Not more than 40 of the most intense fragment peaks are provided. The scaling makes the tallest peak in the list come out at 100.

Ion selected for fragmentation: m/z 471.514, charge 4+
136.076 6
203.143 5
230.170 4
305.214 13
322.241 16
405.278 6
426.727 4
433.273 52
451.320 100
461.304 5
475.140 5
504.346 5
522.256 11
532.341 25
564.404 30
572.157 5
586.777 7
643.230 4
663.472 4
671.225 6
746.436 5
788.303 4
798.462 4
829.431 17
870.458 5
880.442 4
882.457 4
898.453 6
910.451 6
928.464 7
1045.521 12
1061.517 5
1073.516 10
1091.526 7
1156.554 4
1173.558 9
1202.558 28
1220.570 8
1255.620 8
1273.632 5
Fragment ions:
y1: 451.320
y2: 564.404
y3: 663.472
b1: 433.273
b2: 532.341
b6: 928.464
b7: 1091.526
b8: 1220.570
b6-H2O: 910.451
b7-H2O: 1073.516
b8-H2O: 1202.558
a1: 405.278
a2: 504.346
Y immonium: 136.076
cleaved tag: 305.214
Candidate peptides:
#1 (+304.21)-QVVDSAYEVIK(+304.21) with an aluminium ion in place of three protons (+23.958 Da) (unlocalised), probable
Observed mass: 1882.027 Da

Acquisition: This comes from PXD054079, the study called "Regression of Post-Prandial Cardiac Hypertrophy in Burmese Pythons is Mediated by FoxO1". Sample: Python bivittatus. The sample: material: heart ventricle tissue; mixed: pooled feeding timepoints (TMT multiplex). Cleavage enzyme: trypsin. The instrument was Q Exactive HF-X. Multiply charged fragments may be listed at their singly charged m/z, since the data were charge-deconvoluted.